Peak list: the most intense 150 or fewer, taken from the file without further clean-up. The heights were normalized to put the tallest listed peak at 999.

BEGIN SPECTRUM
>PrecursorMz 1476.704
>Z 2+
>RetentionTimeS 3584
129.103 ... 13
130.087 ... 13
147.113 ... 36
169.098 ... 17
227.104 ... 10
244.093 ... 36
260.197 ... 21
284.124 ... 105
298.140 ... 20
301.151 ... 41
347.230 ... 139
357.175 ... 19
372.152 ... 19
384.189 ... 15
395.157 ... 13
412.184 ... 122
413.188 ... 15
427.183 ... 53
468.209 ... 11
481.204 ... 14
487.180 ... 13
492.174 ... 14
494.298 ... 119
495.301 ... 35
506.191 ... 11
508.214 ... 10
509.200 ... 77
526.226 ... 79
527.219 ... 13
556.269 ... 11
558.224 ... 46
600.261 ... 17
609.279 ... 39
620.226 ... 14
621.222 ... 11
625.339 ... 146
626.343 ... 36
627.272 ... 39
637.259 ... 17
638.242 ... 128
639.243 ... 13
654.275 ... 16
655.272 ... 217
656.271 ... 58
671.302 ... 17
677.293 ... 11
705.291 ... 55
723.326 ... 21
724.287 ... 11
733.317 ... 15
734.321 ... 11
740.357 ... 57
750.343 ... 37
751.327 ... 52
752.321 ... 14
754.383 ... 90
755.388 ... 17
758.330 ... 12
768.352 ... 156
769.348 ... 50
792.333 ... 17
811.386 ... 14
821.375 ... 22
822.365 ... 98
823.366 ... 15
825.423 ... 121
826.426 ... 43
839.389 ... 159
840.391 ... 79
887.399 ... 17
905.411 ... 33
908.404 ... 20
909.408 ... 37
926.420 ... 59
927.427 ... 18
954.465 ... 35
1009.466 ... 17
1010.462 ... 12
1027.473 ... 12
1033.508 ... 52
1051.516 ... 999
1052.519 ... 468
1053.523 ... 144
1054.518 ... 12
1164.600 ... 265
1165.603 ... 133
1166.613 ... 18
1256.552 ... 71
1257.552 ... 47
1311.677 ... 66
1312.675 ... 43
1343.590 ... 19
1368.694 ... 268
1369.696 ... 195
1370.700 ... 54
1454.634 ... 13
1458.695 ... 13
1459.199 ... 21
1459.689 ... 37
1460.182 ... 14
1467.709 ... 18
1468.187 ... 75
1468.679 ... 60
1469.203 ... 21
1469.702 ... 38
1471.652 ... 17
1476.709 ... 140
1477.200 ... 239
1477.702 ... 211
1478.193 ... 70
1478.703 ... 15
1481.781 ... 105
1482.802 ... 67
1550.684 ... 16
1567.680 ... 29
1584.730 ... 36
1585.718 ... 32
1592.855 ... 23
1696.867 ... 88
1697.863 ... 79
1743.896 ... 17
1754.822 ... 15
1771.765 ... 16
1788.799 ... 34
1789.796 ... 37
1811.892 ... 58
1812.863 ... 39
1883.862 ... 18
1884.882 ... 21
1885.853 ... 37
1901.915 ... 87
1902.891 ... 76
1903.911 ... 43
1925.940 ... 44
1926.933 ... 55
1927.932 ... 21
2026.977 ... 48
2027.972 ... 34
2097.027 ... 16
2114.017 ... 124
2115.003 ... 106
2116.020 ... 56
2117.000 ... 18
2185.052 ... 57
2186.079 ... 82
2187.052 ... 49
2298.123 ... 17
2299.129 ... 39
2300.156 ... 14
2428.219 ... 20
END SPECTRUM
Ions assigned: y1 +K (147.113), y2 +L (260.197), y3 +S (347.230), y4 +F (494.298), y5 +M (625.339), y6 +E (754.383), y7 +A (825.423), y8 +E (954.465), y9 +P (1051.516), y10 +L (1164.600), y11 +F (1311.677), y12 +G (1368.694), y13 +L (1481.781), y15 +SQ (1696.867), y16 +D (1811.892), y17 +N (1925.940), y18 +T (2026.977), y19 +S (2114.017), y20 +A (2185.052), y21 +L (2298.123), b2 +PA (169.098), b3 +D (284.124), b4 +Q (412.184), b5 +N (526.226), b6 +E (655.272), b7 +L (768.352), b8 +A (839.389), b9 +S (926.420), b10 +T (1027.473), b12 +ND (1256.552), b13 +S (1343.590), b15 +QL (1584.730), b17 +GF (1788.799), b18 +L (1901.915), y1-H2O (129.103), y1-NH3 (130.087), y9-H2O (1033.508), b4-NH3 (395.157), b5-H2O (508.214), b5-NH3 (509.200), b6-H2O (637.259), b6-NH3 (638.242), b7-H2O (750.343), b7-NH3 (751.327), b8-H2O (821.375), b8-NH3 (822.365), b9-H2O (908.404), b9-NH3 (909.408), b10-H2O (1009.466), b15-NH3 (1567.680), b17-NH3 (1771.765), b18-H2O (1883.862), a4 (384.189), a6 (627.272), a7 (740.357), precursor-H2O^2+ (1467.709), precursor-NH3^2+ (1468.187), precursor^2+ (1476.709), internal PE (227.104), internal DQ (244.093), internal PEA (298.140), internal NEL (357.175), internal QNE (372.152), internal PEAE (427.183), internal DQNE (487.180), internal PEAEM (558.224), internal PEAEMF (705.291), b4 13C (413.188), y4 13C (495.301), y5 13C (626.343), b6-NH3 13C (639.243), b6 13C (656.271), y6 13C (755.388), b8-NH3 13C (823.366), y7 13C (826.426), b8 13C (840.391), b9 13C (927.427), b10-H2O 13C (1010.462), y9 13C (1052.519), y9 13C2 (1053.523), y9 13C3 (1054.518), y10 13C (1165.603), y10 13C2 (1166.613), b12 13C (1257.552), y11 13C (1312.675), y12 13C (1369.696), y12 13C2 (1370.700), precursor-NH3^2+ 13C (1468.679), precursor^2+ 13C (1477.200), precursor^2+ 13C2 (1477.702), precursor^2+ 13C3 (1478.193), y15 13C (1697.863), b17 13C (1789.796), y17 13C (1926.933), y17 13C2 (1927.932), y18 13C (2027.972), y19 13C (2115.003), y19 13C2 (2116.020), y21 13C (2299.129)
Ranked matches:
1. PADQNELASTNDSQLGFLPEAEMFSLK - secure, 99%
Mods: none
Molecular formula: C128H198N32O46S
Monoisotopic mass: 2951.3859 Da
Protein match: High affinity cationic amino acid transporter 1 (SLC7A1, P30825)
Taxon: Homo sapiens
Measured neutral mass: 2951.393 Da

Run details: Biological source: Homo sapiens. Fragmentation type: HCD.